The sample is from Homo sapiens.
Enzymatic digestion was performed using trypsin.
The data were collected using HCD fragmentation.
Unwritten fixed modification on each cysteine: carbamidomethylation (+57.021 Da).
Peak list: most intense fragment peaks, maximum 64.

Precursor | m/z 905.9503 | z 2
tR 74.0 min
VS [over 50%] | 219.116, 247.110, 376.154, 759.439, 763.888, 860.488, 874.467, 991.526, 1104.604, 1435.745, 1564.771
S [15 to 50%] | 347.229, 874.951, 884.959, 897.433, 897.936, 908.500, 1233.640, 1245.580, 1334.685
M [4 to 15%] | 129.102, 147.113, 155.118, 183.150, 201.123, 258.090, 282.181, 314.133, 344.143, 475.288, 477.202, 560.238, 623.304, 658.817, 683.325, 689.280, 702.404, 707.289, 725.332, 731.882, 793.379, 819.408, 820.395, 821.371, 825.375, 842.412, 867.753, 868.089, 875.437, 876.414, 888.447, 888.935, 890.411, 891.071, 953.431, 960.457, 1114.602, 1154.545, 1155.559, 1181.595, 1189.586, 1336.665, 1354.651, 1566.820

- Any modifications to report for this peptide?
  Yes, list oxidation on M1.

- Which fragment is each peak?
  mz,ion
991.526,y9
219.116,a2
860.488,y8
376.154,b3
247.110,b2
1104.604,y10
759.439,y7
1435.745,y13
1564.771,y14
1334.685,y12
1233.640,y11
897.936,precursor-NH3^2 isotope
347.229,y3
897.433,precursor-NH3^2
689.280,b6-H2O
475.288,y4
477.202,b4
707.289,b6
560.238,b5-H2O
201.123,int. SL
147.113,y1
129.102,y1-H2O
702.404,y6

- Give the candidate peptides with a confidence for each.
  M(+15.99)VETTELMTGNIQSLK (prob. 99%)

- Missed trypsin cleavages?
  Zero.

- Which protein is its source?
  Centromere protein Q (CENPQ, Q7L2Z9), residues 165 to 180.